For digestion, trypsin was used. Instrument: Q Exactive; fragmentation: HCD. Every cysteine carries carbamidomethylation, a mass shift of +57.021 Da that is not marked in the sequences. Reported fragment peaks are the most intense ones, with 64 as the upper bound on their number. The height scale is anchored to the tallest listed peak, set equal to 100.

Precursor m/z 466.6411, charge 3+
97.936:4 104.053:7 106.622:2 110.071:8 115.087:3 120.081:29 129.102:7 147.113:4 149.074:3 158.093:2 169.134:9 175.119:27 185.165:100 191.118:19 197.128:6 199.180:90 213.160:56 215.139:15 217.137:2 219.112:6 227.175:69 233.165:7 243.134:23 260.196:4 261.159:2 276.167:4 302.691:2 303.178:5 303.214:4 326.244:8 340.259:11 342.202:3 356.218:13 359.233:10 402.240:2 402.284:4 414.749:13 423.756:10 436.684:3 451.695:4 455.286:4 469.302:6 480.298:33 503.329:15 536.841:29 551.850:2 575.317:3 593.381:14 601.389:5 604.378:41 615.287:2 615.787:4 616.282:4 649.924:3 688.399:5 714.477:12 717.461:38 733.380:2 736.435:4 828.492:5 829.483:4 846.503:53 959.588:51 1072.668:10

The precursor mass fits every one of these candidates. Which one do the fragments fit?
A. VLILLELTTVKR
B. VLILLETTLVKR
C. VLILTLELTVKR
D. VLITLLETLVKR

Answer: A, VLILLELTTVKR. b and y ions matched in the spectrum: 18 for A, 15 for B, 12 for C and 9 for D.

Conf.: high, 99%
Peak assignments: 175.119 y(1), 303.214 y(2), 402.284 y(3), 503.329 y(4), 604.378 y(5), 302.691 y(5)²⁺, 717.461 y(6), 359.233 y(6)²⁺, 846.503 y(7), 423.756 y(7)²⁺, 959.588 y(8), 480.298 y(8)²⁺, 1072.668 y(9), 536.841 y(9)²⁺, 593.381 y(10)²⁺, 649.924 y(11)²⁺, 213.160 b(2), 326.244 b(3), 158.093 y(1)-NH3, 828.492 y(7)-H2O, 829.483 y(7)-NH3, 414.749 y(7)-H2O²⁺, 185.165 a(2), 197.128 internal LT-H2O, 199.180 internal LI-CO, 215.139 internal LT, 227.175 internal LI, 243.134 internal LE, 340.259 internal LIL, 356.218 internal LLE, 469.302 internal ILLE